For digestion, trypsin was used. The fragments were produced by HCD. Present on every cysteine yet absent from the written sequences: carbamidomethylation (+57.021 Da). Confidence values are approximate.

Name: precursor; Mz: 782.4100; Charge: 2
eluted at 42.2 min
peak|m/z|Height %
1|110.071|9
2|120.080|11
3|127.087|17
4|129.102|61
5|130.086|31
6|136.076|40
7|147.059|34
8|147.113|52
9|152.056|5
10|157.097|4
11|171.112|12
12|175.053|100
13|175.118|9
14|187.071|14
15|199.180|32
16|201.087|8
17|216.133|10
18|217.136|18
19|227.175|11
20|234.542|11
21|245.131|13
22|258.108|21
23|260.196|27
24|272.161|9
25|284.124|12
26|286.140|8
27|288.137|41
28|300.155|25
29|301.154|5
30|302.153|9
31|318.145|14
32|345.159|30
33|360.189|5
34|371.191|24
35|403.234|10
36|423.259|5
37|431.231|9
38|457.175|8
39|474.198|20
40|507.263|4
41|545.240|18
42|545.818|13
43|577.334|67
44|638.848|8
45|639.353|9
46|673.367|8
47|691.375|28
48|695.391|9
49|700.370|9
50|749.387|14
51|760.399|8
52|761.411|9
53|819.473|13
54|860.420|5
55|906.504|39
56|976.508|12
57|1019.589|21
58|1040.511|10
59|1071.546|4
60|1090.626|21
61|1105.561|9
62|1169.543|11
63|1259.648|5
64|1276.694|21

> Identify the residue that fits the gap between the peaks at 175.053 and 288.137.
The separation is 113.084, consistent with leucine or isoleucine (L/I) at residue mass 113.084.

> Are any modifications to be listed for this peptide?
Yes, this peptide has carbamylation on the N-terminus.

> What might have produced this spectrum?
1) (+43.01)-MLGEALSKNPGYIK 90%

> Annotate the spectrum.
- y1-H2O, 129.10
- y1-NH3, 130.09
- Y immonium, 136.08
- a1, 147.06
- y1, 147.11
- int. LG, 171.11
- b1, 175.05
- int. GE, 187.07
- int. EA, 201.09
- int. SK, 216.13
- int. GEA, 258.11
- y2, 260.20
- int. ALS, 272.16
- b2, 288.14
- int. LGE, 300.16
- int. PGY, 318.15
- b3, 345.16
- int. LGEA, 371.19
- y3, 423.26
- int. PGYI, 431.23
- b4, 474.20
- b5, 545.24
- y10^2, 545.82
- y5, 577.33
- y12^2, 638.85
- y12^2 isotope, 639.35
- y6, 691.38
- y13^2, 695.39
- y7, 819.47
- y8, 906.50
- y9, 1019.59
- y10, 1090.63
- y12, 1276.69

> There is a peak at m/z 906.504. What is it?
The peak at m/z 906.504 belongs to y8, i.e. the last 8 residues (SKNPGYIK), charge 1+.

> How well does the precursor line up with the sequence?
Against the calculated m/z of 782.4136, the error is -4.6 ppm.

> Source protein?
Prohibitin-2 (PHB2, Q99623), residues 237 to 250.

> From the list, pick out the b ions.
b1, b2, b3, b4 and b5.